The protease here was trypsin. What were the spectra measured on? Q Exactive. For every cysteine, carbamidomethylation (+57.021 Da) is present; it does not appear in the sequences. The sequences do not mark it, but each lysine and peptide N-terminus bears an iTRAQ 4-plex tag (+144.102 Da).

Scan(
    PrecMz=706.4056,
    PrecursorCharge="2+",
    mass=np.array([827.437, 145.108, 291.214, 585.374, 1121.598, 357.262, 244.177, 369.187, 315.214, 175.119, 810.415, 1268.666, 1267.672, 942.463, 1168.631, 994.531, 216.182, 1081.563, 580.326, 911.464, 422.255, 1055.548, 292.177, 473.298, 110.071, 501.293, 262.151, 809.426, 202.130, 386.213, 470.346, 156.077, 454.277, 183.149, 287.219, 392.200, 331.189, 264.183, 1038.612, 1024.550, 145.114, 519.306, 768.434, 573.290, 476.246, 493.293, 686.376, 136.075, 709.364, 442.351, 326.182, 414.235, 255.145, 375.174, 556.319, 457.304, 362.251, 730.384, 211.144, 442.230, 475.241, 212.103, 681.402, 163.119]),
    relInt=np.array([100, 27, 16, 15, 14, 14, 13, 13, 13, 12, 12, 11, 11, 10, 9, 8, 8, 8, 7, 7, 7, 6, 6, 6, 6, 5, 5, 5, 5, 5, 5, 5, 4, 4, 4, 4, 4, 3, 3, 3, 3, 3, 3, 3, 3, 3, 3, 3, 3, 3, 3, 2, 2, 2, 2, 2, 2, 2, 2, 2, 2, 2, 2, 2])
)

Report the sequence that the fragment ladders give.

Neutral precursor mass: 1410.797 Da, from m/z 706.4056 at charge 2+.

In the y series, reading runs from the C-terminus and begins at water plus a proton (19.018):
y1 175.119: +156.101 = R
y3 386.213: +211.094 = possibly N + P
y5 556.319: +170.106 = possibly A + V, or G + L/I
y7 730.384: +174.065 = tentatively S + S
y8 827.437: +97.053 = P
y9 942.463: +115.026 = D
y10 1055.548: +113.085 = L/I
y11 1168.631: +113.083 = L/I
The whole peptide (MH+) lies 243.17 above the last y ion, matching V with the terminal +144.10

b ladder, read from the N-terminal end, beginning with a proton (1.007):
b1 244.177: +243.170 = V with the terminal +144.10
b2 357.262: +113.085 = L/I
b3 470.346: +113.084 = L/I
b4 585.374: +115.028 = D

The steps fix VLLDP[174.065 Da][170.106 Da][211.094 Da]R, where a mass stands for residues that they leave open. L stands for leucine or isoleucine, which have the same mass.

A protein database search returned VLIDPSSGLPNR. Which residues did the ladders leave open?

SS weighs 174.064, for the gap of 174.065.
GL weighs 170.106, for the gap of 170.106.
PN weighs 211.096, for the gap of 211.094.
The whole peptide comes to 1410.795 Da, against 1410.797 measured.

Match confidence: 0.99
Ion assignments: cleaved tag at 145.108, y1 at 175.119, internal LP-28 at 183.149, internal LP at 211.144, internal PN at 212.103, a1 at 216.182, b1 at 244.177, b2 at 357.262, y3-17 at 369.187, y3 at 386.213, internal PSSGL at 442.230, a3 at 442.351, b3 at 470.346, y5 at 556.319, b4 at 585.374, y7 at 730.384, y8-18 at 809.426, y8-17 at 810.415, y8 at 827.437, y9 at 942.463, y10 at 1055.548, y11 at 1168.631